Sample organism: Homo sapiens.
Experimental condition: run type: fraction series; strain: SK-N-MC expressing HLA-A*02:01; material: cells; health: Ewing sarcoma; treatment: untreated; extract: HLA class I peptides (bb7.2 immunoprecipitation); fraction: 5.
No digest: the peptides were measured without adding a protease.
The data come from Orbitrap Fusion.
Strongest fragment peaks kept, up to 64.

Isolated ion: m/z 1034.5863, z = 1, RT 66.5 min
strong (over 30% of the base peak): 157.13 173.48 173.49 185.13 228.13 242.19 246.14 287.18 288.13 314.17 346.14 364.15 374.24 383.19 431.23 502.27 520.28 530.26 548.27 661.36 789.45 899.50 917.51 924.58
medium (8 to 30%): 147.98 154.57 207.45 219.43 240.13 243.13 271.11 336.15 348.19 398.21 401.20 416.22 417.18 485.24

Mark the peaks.
mz,ion
157.13,a2
185.13,b2
228.13,y2-H2O
242.19,int. LK
243.13,int. LE
246.14,y2
314.17,b3
346.14,int. ESF-H2O
348.19,int. SFL
364.15,int. ESF
374.24,y3
383.19,b4-H2O
401.20,b4
520.28,a5
530.26,b5-H2O
548.27,b5
661.36,b6
789.45,b7
899.50,b8-H2O
917.51,b8

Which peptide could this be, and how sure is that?
ALESFLKQV
Certainty: near certain

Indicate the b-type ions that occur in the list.
b2, b3, b4, b5, b6, b7 and b8.